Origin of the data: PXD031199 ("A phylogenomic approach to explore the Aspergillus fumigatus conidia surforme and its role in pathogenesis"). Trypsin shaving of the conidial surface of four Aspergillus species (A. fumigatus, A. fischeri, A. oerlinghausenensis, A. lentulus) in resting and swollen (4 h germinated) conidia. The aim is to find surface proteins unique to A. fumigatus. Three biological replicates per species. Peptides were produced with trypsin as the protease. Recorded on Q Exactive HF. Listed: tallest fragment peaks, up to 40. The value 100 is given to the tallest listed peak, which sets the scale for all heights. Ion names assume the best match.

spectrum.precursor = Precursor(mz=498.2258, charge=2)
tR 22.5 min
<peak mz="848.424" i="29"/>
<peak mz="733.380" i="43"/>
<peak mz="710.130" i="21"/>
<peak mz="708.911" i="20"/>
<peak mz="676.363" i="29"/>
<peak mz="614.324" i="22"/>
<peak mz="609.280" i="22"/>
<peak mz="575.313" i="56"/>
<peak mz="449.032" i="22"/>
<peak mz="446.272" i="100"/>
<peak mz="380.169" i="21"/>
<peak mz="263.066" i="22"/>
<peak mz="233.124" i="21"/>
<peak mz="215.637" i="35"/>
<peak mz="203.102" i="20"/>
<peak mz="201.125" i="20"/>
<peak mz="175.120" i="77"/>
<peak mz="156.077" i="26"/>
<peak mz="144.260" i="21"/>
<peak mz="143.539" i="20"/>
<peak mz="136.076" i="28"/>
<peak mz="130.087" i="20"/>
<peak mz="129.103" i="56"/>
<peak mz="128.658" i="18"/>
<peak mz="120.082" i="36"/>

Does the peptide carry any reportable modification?
Yes. Reportable: oxidation on M1.

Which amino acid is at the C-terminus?
It is arginine (R).

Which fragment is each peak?
y1 +R (175.120), y4 +GLT (446.272), y5 +E (575.313), y6 +T (676.363), y7 +G (733.380), y8 +D (848.424), b2 +M(ox)D (263.066)

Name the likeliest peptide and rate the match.
M(ox)DGTEGLTR (99%)

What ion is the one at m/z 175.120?
The signal at m/z 175.120 is annotated y1: the last residue (R), charge 1+.

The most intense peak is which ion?
Ion: y4. m/z: 446.272. Corresponds to the last 4 residues (GLTR), charge 1+.

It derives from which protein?
ATP synthase subunit beta (AnigIFM63604_000073, A0A254U2Q7, Aspergillus niger), residues 101 to 109; number of other genes with the same peptide: 6.

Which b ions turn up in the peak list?
b2.